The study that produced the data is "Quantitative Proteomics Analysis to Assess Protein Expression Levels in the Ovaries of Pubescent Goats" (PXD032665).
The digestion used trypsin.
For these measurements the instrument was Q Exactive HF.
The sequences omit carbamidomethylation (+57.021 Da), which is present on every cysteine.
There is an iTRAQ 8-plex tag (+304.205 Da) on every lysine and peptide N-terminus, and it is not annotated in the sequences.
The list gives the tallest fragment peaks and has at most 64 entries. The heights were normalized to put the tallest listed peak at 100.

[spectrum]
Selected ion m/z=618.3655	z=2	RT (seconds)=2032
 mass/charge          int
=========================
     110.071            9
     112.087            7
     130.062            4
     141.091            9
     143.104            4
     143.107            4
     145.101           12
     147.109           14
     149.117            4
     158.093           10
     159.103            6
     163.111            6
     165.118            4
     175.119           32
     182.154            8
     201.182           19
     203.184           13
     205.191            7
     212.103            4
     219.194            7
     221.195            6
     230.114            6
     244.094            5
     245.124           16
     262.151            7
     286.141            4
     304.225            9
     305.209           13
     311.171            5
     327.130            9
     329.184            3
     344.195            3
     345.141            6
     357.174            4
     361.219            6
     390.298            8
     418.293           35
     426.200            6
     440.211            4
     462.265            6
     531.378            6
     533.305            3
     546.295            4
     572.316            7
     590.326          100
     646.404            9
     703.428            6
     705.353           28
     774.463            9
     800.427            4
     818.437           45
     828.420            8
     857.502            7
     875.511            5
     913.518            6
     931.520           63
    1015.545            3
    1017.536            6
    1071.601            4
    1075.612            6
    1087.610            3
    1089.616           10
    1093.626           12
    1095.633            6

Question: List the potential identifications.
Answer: {"IIDGATVSR": "99%"}

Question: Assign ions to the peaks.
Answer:
  112.087 R-NH3 immonium
  158.093 y1-NH3
  175.119 y1
  212.103 int(GAT-H2O)
  230.114 int(GAT)
  244.094 int(DGA)
  245.124 y2-NH3
  262.151 y2
  286.141 int(IDG)
  329.184 int(GATV)
  344.195 y3-NH3
  345.141 int(DGAT)
  357.174 int(IDGA)
  361.219 y3
  390.298 a1
  418.293 b1
  462.265 y4
  531.378 b2
  533.305 y5
  572.316 y6-H2O
  590.326 y6
  646.404 b3
  703.428 b4
  705.353 y7
  774.463 b5
  800.427 y8-H2O
  818.437 y8
  857.502 b6-H2O
  875.511 b6

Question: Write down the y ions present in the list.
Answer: y1, y2, y3, y4, y5, y6, y7 and y8.